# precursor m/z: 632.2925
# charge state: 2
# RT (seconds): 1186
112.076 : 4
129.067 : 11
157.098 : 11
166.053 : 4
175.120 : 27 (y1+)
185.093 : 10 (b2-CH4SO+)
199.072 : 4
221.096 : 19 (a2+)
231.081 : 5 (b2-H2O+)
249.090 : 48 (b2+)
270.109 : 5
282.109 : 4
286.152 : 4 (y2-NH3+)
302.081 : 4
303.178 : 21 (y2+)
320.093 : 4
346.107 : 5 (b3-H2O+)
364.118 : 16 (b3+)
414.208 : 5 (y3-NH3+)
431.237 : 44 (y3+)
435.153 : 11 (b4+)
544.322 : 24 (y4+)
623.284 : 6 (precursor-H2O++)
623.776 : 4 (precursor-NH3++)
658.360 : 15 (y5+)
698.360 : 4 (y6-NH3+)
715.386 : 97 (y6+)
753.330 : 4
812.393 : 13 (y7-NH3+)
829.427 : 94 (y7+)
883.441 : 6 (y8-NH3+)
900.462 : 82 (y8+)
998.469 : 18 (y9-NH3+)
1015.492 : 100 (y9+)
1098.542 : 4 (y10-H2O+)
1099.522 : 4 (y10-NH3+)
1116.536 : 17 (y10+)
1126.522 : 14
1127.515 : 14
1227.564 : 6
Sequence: M[Oxidation]TDANGNIQQR
Certainty: 99%
Matched intensity: 89% | Bonds covered: 10 of 10 | Taxon: Homo sapiens | Observed mass: 1262.570 Da | Stretches of unproven order: none

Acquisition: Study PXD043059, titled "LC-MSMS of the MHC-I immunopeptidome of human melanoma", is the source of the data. Species: Homo sapiens. Conditions of this sample: extract: MHC class I immunoprecipitated peptides. No digest: the peptides were measured without adding a protease. Instrument of acquisition: orbitrap.